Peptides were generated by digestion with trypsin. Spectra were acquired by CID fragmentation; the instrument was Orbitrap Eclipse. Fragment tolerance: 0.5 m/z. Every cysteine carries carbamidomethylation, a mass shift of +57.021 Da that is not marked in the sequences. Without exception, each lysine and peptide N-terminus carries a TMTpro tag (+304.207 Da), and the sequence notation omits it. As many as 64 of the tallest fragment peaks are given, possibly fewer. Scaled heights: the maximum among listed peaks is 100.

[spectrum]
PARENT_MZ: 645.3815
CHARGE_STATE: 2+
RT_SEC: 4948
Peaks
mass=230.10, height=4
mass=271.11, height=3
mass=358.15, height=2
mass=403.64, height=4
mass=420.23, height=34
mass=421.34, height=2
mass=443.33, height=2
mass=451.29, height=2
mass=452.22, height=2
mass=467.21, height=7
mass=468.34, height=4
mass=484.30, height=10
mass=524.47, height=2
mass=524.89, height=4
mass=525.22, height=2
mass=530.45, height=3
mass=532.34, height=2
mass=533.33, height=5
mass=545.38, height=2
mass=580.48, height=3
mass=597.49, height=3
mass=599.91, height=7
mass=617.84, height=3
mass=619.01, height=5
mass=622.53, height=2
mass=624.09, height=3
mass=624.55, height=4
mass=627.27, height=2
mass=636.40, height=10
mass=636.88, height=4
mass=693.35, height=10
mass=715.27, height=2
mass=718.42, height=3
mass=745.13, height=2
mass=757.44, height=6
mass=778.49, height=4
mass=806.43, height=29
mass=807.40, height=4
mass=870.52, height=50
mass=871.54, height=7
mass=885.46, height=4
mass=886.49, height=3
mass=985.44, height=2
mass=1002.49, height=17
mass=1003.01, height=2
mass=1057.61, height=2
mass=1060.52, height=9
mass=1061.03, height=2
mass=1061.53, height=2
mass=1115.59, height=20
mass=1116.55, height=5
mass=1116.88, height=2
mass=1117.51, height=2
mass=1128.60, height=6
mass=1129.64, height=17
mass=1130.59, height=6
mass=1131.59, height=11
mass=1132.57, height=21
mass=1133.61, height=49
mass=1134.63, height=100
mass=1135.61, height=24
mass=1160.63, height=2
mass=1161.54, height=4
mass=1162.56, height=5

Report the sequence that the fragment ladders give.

Given a precursor m/z of 645.3815 and a charge of 2+, the neutral mass equals 1288.748 Da.

Start at 19.018 (water plus a proton) and follow the y series from the C-terminus:
y 484.30: +465.28 = an unread stretch
y 597.49: +113.19 = L/I
y 757.44: +159.95 = C(+57.02)
y 870.52: +113.08 = L/I
Going from the last y ion to the whole peptide (MH+): 419.24 = D with the terminal +304.21

In the b series, reading runs from the N-terminus and begins at a proton (1.007):
b1 420.23: +419.22 = D with the terminal +304.21
b2 533.33: +113.10 = L/I
b3 693.35: +160.02 = C(+57.02)
b4 806.43: +113.08 = L/I
b6 1002.49: +196.06 = a gap, perhaps P + V
b7 1115.59: +113.10 = L/I
From the last b ion to the whole peptide (MH+, less water): 156.16 = R

Combined: DLCL<196.06>LR. These steps give only the mass of each gap. Mass does not tell L from I, so L stands for either.

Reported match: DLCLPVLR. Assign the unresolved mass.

PV weighs 196.121, for the gap of 196.06.
Total: 1288.750 Da calculated, 1288.748 Da from the precursor.

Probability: 99%
Fragment assignments:
- 484.30: y4
- 597.49: y5
- 757.44: y6
- 870.52: y7
- 420.23: b1
- 533.33: b2
- 693.35: b3
- 806.43: b4
- 1002.49: b6
- 1115.59: b7
- 271.11: y2-NH3
- 467.21: y4-NH3
- 885.46: b5-H2O
- 636.40: precursor-H2O++
- 421.34: b1 iso1
- 807.40: b4 iso1
- 871.54: y7 iso1
- 886.49: b5-H2O iso1
- 1116.55: b7 iso1